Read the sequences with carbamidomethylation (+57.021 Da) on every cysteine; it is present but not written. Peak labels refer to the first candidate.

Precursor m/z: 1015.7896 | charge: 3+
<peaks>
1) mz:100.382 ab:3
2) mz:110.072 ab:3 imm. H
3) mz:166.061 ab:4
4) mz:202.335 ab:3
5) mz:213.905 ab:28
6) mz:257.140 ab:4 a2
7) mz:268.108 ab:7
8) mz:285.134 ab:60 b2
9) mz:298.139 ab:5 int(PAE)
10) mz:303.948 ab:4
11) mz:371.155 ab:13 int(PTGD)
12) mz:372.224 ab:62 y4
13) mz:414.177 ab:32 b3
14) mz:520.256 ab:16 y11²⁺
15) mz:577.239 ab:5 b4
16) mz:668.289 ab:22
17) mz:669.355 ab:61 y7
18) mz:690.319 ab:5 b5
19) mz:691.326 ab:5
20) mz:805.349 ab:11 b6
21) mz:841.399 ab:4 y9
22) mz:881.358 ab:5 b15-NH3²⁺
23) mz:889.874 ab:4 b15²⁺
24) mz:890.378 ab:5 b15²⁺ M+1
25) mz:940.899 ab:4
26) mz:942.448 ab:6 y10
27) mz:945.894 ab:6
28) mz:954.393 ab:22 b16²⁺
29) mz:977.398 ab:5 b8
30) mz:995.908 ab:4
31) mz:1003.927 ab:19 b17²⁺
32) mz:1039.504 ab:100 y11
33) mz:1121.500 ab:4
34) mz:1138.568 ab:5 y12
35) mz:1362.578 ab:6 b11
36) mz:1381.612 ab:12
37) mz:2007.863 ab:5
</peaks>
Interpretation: FHEYLDGDKQEGACQEVPTGDPAEPGAK
ID confidence: secure
Not ruled out: none found
Modifications: only the fixed ones | Calculated monoisotopic mass: 3044.3458 Da | Mass error: +0.4 ppm | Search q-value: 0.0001 | From protein: tRNA-dihydrouridine(47) synthase [NAD(P)(+)]-like (Dus3l, Q91XI1) | Position in protein: 37-64 | Taxon: Mus musculus | Observed mass: 3044.347 Da | Residues whose order the peaks leave open: F1-H2, G7-D8, K9-E11, G12-Q15, G20-D21, P22-E24, P25-K28

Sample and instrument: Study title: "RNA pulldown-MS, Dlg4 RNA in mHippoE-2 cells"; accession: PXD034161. Species: Mus musculus. Proteolysis was carried out with trypsin. The experiment used Q Exactive HF as its mass spectrometer.